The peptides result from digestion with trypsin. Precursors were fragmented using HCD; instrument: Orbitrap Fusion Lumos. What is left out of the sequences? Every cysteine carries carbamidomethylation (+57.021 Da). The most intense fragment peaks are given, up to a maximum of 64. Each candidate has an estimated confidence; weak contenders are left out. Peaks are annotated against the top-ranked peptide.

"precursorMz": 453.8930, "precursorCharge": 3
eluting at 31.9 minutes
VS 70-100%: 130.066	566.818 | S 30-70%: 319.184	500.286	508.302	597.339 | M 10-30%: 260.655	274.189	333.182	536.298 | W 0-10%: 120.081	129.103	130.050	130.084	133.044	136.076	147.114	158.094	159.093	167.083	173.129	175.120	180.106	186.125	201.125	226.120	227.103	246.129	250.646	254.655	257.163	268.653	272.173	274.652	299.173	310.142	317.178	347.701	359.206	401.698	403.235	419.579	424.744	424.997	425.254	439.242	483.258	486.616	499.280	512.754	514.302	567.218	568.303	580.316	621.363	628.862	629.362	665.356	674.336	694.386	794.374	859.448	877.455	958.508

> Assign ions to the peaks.
175.120 = y_1, 274.189 = y_2, 403.235 = y_3, 500.286 = y_4, 250.646 = y_4++, 597.339 = y_5, 299.173 = y_5++, 694.386 = y_6, 347.701 = y_6++, 499.280 = b_4, 158.094 = y_1-NH3, 257.163 = y_2-NH3, 483.258 = y_4-NH3, 580.316 = y_5-NH3, 120.081 = b_2-NH3++, 568.303 = b_5-H3PO4, 665.356 = b_6-H3PO4, 333.182 = b_6-H3PO4++, 159.093 = imm. W

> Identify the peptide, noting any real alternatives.
VRGWS[+79.9663]PPPEVR
Estimated confidence: 99%
Close rivals: none

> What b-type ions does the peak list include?
b4.

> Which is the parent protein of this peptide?
Acetyl-coenzyme A synthetase, cytoplasmic (Acss2, Q9QXG4), residues 26 to 36 (shared; other genes: 2).

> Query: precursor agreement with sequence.
m/z (calc) = 453.8905; error = +5.5 ppm.

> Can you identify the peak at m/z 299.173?
Identity of m/z 299.173: y_5++ - the last 5 residues (PPEVR), charge 2+.